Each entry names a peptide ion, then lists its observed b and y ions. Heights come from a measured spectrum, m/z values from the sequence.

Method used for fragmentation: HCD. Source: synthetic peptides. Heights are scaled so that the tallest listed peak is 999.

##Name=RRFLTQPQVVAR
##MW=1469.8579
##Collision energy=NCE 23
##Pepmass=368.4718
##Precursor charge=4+
# mz | int | annotation
157.108 | 2 | b2^2
173.116 | 37 | y3^2
175.119 | 52 | y1
222.650 | 12 | y4^2
246.156 | 176 | y2
268.161 | 6 | b6^3
287.185 | 8 | b4^2
300.512 | 19 | b7^3
335.206 | 77 | y6^2
337.708 | 67 | b5^2
343.198 | 33 | b8^3
345.224 | 550 | y3
376.221 | 7 | b9^3
401.738 | 999 | b6^2
444.293 | 502 | y4
450.264 | 84 | b7^2
460.278 | 3 | b3
514.293 | 475 | b8^2
563.828 | 89 | b9^2
572.352 | 33 | y5
573.362 | 9 | b4
613.362 | 2 | b10^2
669.404 | 5 | y6
END

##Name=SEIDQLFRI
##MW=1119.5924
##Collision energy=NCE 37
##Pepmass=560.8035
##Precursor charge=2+
# mz | int | annotation
132.102 | 9 | y1
217.082 | 739 | b2
288.203 | 156 | y2
330.166 | 28 | b3
435.271 | 341 | y3
445.193 | 18 | b4
548.355 | 249 | y4
573.251 | 6 | b5
676.414 | 602 | y5
686.336 | 5 | b6
791.441 | 999 | y6
904.525 | 480 | y7
1033.568 | 14 | y8
END

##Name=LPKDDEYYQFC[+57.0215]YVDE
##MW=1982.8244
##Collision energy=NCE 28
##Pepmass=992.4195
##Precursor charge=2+
# mz | int | annotation
148.060 | 192 | y1
211.144 | 112 | b2
263.087 | 999 | y2
362.156 | 227 | y3
525.219 | 245 | y4
576.764 | 183 | b9^2
650.298 | 274 | b10^2
685.250 | 469 | y5
698.336 | 310 | b6
730.314 | 556 | b11^2
811.845 | 134 | b12^2
861.379 | 856 | b13^2
861.399 | 856 | b7
918.893 | 292 | b14^2
1024.462 | 796 | b8
1152.521 | 884 | b9
1299.589 | 866 | b10
1459.620 | 408 | b11
1622.683 | 315 | b12
END

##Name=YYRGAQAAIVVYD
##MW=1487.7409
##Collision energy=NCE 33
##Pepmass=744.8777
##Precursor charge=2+
# mz | int | annotation
134.045 | 80 | y1
297.108 | 738 | y2
396.177 | 114 | y3
405.698 | 152 | b7^2
441.217 | 572 | b8^2
497.759 | 279 | b9^2
547.293 | 59 | b10^2
739.352 | 97 | b6
810.389 | 123 | b7
881.426 | 903 | b8
994.510 | 999 | b9
1093.579 | 798 | b10
1192.647 | 528 | b11
END

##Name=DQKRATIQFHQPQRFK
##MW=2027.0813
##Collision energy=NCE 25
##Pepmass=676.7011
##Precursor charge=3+
# mz | int | annotation
147.113 | 133 | y1
470.759 | 185 | y7^2
471.262 | 106 | b8^2
544.796 | 103 | b9^2
599.326 | 297 | b5
613.325 | 512 | b10^2
675.394 | 999 | y5
803.452 | 286 | y6
940.511 | 106 | y7
941.495 | 171 | b15^2
1088.585 | 87 | b9
END

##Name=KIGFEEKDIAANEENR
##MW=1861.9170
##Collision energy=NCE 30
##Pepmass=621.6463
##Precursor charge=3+
# mz | int | annotation
175.119 | 76 | y1
242.186 | 88 | b2
289.162 | 232 | y2
299.208 | 30 | b3
331.149 | 24 | y5^2
366.667 | 23 | y6^2
418.204 | 175 | y3
446.276 | 29 | b4
458.728 | 18 | y8^2
474.245 | 328 | b8^2
530.787 | 163 | b9^2
547.247 | 254 | y4
566.306 | 94 | b10^2
575.319 | 55 | b5
580.289 | 59 | y10^2
601.824 | 69 | b11^2
644.810 | 64 | y11^2
658.846 | 27 | b12^2
661.290 | 589 | y5
704.361 | 111 | b6
709.331 | 74 | y12^2
723.367 | 32 | b13^2
732.327 | 867 | y6
782.866 | 65 | y13^2
787.888 | 24 | b14^2
803.364 | 999 | y7
811.376 | 760 | y14^2
832.456 | 94 | b7
867.918 | 446 | y15^2
916.448 | 230 | y8
947.483 | 147 | b8
1031.475 | 260 | y9
1060.567 | 34 | b9
1159.570 | 51 | y10
END

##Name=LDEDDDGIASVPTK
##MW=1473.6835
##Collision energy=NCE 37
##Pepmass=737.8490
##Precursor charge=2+
# mz | int | annotation
147.113 | 172 | y1
229.118 | 235 | b2
248.160 | 153 | y2
345.213 | 999 | y3
358.161 | 39 | b3
444.282 | 94 | y4
473.188 | 23 | b4
531.314 | 65 | y5
602.351 | 155 | y6
715.435 | 23 | y7
760.263 | 32 | b7
772.456 | 49 | y8
887.483 | 27 | y9
1002.510 | 27 | y10
1117.537 | 21 | y11
1246.580 | 22 | y12
1361.607 | 17 | y13
END

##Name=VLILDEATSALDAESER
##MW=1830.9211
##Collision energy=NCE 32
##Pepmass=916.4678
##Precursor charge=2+
# mz | int | annotation
175.119 | 191 | y1
213.160 | 999 | b2
326.244 | 393 | b3
391.194 | 165 | y3
520.236 | 65 | y4
591.273 | 459 | y5
706.300 | 216 | y6
819.384 | 272 | y7
890.421 | 246 | y8
977.453 | 415 | y9
1078.501 | 563 | y10
1149.538 | 389 | y11
1278.581 | 267 | y12
1393.608 | 463 | y13
1506.692 | 295 | y14
1619.776 | 54 | y15
END

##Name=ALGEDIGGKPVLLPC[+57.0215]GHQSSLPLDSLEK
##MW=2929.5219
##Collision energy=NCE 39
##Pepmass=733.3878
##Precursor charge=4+
# mz | int | annotation
147.113 | 433 | y1
185.128 | 999 | b2
242.150 | 306 | b3
276.155 | 431 | y2
371.193 | 68 | b4
389.239 | 185 | y3
401.221 | 82 | y7^2
476.271 | 561 | y4
486.219 | 92 | b5
572.303 | 8 | b17^3
591.298 | 235 | y5
599.304 | 24 | b6
677.354 | 46 | y12^2
704.383 | 67 | y6
705.865 | 28 | y13^2
785.880 | 34 | y14^2
801.435 | 691 | y7
834.406 | 311 | y15^2
841.441 | 14 | b9
890.949 | 61 | y16^2
914.519 | 70 | y8
947.491 | 22 | y17^2
965.496 | 25 | b19^2
1001.551 | 86 | y9
1037.563 | 23 | b11
1045.551 | 58 | y19^2
1088.583 | 228 | y10
1150.647 | 17 | b12
1216.642 | 71 | y11
1271.652 | 21 | b25^2
1353.701 | 35 | y12
1410.722 | 45 | y13
1667.806 | 81 | y15
END

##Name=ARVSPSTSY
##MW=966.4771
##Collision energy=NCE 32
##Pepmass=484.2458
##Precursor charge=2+
# mz | int | annotation
182.081 | 999 | y1
207.627 | 9 | b4^2
228.146 | 31 | b2
256.153 | 27 | b5^2
269.113 | 362 | y2
299.669 | 19 | b6^2
327.214 | 9 | b3
370.161 | 8 | y3
414.246 | 227 | b4
554.246 | 13 | y5
598.331 | 248 | b6
699.378 | 309 | b7
786.410 | 270 | b8
END